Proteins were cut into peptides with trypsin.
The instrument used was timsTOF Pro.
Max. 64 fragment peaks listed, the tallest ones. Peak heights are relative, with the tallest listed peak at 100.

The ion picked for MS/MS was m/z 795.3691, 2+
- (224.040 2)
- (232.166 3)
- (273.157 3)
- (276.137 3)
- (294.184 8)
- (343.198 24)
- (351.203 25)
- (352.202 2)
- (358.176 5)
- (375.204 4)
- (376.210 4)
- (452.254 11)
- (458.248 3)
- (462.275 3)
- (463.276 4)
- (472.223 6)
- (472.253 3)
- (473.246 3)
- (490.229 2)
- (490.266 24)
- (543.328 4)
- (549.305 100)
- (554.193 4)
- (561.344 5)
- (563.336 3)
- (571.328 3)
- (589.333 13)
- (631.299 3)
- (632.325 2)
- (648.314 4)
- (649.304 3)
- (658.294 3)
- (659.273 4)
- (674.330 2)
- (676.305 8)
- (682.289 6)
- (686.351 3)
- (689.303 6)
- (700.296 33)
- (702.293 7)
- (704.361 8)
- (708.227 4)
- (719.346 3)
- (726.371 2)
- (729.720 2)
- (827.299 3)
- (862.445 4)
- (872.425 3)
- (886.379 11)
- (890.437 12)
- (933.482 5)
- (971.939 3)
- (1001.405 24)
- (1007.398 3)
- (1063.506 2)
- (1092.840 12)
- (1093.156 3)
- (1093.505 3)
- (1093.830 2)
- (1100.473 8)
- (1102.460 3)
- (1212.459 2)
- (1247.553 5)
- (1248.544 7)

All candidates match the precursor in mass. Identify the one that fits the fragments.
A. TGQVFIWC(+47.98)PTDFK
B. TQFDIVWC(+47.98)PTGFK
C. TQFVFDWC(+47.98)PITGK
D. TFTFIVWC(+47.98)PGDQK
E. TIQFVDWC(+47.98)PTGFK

E, TIQFVDWC(+47.98)PTGFK. How many b and y ions match? 1 for A, 8 for B, 0 for C, 1 for D and 14 for E.

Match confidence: very likely
Assignments: {"int QF": 276.137, "y2+": 294.184, "b3+": 343.198, "y3+": 351.203, "int QFV": 375.204, "y4+": 452.254, "a4+": 462.275, "b4-H2O+": 472.253, "b4-NH3+": 473.246, "int QFVD": 490.229, "b4+": 490.266, "y5+": 549.305, "a5+": 561.344, "b5-H2O+": 571.328, "b5+": 589.333, "y6-H2O+": 682.289, "b6-H2O+": 686.351, "y6+": 700.296, "b6+": 704.361, "a7+": 862.445, "b7-H2O+": 872.425, "y7+": 886.379, "b7+": 890.437, "y8+": 1001.405, "y9+": 1100.473, "y10+": 1247.553}